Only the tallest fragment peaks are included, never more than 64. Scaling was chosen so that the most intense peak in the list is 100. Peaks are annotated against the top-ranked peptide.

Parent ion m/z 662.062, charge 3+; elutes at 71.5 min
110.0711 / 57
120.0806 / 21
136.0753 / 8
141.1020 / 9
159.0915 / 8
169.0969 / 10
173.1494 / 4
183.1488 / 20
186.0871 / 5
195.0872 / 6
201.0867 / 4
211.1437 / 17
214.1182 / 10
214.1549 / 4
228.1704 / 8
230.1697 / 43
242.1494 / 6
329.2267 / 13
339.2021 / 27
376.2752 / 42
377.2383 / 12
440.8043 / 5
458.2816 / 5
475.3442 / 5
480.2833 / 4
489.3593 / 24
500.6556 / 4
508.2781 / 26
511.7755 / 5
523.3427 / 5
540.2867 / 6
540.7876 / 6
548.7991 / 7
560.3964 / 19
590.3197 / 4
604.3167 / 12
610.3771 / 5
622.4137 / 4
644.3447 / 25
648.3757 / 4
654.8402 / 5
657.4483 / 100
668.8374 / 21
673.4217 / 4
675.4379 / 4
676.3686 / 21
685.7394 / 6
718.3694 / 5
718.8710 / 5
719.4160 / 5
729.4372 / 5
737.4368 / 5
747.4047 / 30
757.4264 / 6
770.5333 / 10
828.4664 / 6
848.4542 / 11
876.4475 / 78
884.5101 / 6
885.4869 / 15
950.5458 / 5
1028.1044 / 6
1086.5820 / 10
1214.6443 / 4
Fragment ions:
| m/z | ion |
|---|---|
| 657.4483 | y4 |
| 876.4475 | b6 |
| 230.1697 | tag ion |
| 376.2752 | y1 |
| 747.4047 | b5 |
| 339.2021 | internal-PLQ |
| 508.2781 | b2 |
| 489.3593 | y2 |
| 676.3686 | b4 |
| 120.0806 | immonium F |
| 183.1488 | internal-PL-CO |
| 560.3964 | y3 |
| 211.1437 | internal-PL |
| 329.2267 | y4++ |
| 377.2383 | b1 |
| 848.4542 | a6 |
| 169.0969 | internal-PA |
| 770.5333 | y5 |
| 1086.5820 | b8 |
| 141.1020 | internal-PA-CO |
| 242.1494 | internal-LQ |
| 610.3771 | y9-H2O++ |
| 1214.6443 | b9 |
| 201.0867 | internal-AE |
| 480.2833 | a2 |
| 648.3757 | a4 |
| 214.1549 | internal-LQ-CO |
Peptide call: [TMT6plex]-FMPAAEPLQLPAIK[TMT6plex]
P(correct): 99%
Alternative assignments: none close
Modifications: a TMT 6/10/11-plex tag on the N-terminus and a TMT 6/10/11-plex tag on K14; Molecular formula: C88[13C]8H156N18[15N]2O22S; Calculated monoisotopic mass: 1983.1633 Da; Bond coverage: 11 of 13; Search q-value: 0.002; From protein: Vitamin D-binding protein (Gc, P21614); Residues: 314-327; Species: Mus musculus; Precursor neutral mass: 1983.164 Da; Order not fixed by the main ion series: P3-A4, P7-L8

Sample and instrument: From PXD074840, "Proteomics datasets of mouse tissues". Sample source (organism): Mus musculus. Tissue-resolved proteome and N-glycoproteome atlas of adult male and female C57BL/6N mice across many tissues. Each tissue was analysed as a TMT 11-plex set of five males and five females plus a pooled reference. Tissue lysis in RIPA, acetone precipitation, trypsin digestion, TMT11plex labelling, ZIC-HILIC glycopeptide enrichment; Vanquish Neo nanoLC, Orbitrap Exploris 240, DDA stepped HCD. Recorded for this sample: strain: C57BL/6N; sex: male and female mixed in TMT set. Enzyme: trypsin. Acquired on Orbitrap Exploris 240 with HCD.